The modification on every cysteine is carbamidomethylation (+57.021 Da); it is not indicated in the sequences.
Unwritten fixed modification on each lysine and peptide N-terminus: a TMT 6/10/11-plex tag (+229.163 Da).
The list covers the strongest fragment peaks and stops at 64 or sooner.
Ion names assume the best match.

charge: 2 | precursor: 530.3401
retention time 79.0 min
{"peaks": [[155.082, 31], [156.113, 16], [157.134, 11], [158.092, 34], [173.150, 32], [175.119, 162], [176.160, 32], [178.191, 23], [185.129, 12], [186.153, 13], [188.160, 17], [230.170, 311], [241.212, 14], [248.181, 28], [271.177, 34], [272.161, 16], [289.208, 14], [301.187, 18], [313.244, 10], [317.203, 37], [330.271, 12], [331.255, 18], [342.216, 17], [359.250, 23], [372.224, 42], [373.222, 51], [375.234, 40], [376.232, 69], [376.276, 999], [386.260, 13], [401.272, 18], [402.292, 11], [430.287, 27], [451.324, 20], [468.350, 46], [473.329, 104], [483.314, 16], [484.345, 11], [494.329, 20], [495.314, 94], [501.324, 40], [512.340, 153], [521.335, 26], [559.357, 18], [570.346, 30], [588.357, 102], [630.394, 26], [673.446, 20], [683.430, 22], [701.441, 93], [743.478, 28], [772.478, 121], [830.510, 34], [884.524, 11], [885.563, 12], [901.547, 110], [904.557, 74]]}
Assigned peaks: 158.092 [y_1-NH3] | 175.119 [y_1] | 230.170 [intact tag] | 271.177 [y_2-NH3] | 272.161 [internal-LAS] | 289.208 [a_1] | 317.203 [b_1] | 342.216 [y_3-NH3] | 402.292 [a_2] | 430.287 [b_2] | 473.329 [a_3] | 483.314 [b_3-H2O] | 501.324 [b_3] | 521.335 [prec-H2O(2+)] | 559.357 [y_5] | 570.346 [b_4-H2O] | 588.357 [b_4] | 630.394 [y_6] | 673.446 [a_5] | 683.430 [b_5-H2O] | 701.441 [b_5] | 743.478 [y_7] | 772.478 [b_6] | 885.563 [b_7]
Call: SLASLALR
Est. probability: 0.99
Modifications: only the fixed ones
Chemical formula: C44[13C]4H87N12[15N]O13
Precursor error: +0.5 ppm
Backbone bonds with an ion: 7 of 7
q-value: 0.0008
Protein match: Acyl-coenzyme A thioesterase MBLAC2 (MBLAC2, Q68D91)
Organism: Homo sapiens
Observed mass: 1058.666 Da

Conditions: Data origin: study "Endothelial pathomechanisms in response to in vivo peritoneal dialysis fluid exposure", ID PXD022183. The sample analysed here came from Homo sapiens. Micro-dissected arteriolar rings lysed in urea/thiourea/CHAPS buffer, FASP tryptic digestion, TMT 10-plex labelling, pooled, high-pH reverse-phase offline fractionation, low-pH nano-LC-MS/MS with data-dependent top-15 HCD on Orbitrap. Digestion of the proteins employed trypsin. Mass spectrometer: Q Exactive. Fragmentation method: HCD.